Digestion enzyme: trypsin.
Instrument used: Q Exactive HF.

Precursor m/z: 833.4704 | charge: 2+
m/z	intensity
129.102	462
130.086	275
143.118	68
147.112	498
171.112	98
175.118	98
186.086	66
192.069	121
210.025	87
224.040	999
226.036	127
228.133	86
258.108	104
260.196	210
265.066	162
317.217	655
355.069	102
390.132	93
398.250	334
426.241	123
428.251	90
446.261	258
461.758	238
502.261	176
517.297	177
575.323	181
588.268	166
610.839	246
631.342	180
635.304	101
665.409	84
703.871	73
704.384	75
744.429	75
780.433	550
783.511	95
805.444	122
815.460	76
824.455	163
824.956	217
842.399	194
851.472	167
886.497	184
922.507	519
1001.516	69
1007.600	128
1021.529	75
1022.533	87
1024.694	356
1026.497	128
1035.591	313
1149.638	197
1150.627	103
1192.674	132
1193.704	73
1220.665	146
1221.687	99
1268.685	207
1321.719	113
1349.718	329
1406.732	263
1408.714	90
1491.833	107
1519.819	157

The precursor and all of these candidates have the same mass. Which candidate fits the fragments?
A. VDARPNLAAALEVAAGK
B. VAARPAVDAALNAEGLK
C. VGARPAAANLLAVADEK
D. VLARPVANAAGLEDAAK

B: VAARPAVDAALNAEGLK. Match counts for b and y ions: 2 for A, 28 for B, 3 for C and 2 for D.

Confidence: confident
Matched peaks: {"317.217": "y3", "780.433": "b8", "922.507": "b10", "147.112": "y1", "129.102": "y1-H2O", "398.250": "b4", "1349.718": "b14", "1035.591": "b11", "130.086": "y1-NH3", "1406.732": "b15", "446.261": "y4", "610.839": "b13++", "461.758": "b10++", "824.956": "p-NH3++", "260.196": "y2", "1268.685": "y13", "1149.638": "b12", "886.497": "y9", "575.323": "b12++", "631.342": "y6", "517.297": "y5", "851.472": "b9", "824.455": "p-H2O++", "1519.819": "b16", "1220.665": "b13", "1192.674": "a13", "1007.600": "a11", "426.241": "b9++", "1321.719": "a14", "1491.833": "a16", "258.108": "int DAA", "171.112": "b2", "428.251": "y4-H2O", "228.133": "int LN", "665.409": "b7", "815.460": "y8", "704.384": "y14-NH3++", "744.429": "y7", "703.871": "b15++", "1001.516": "y10", "143.118": "a2", "186.086": "int NA"}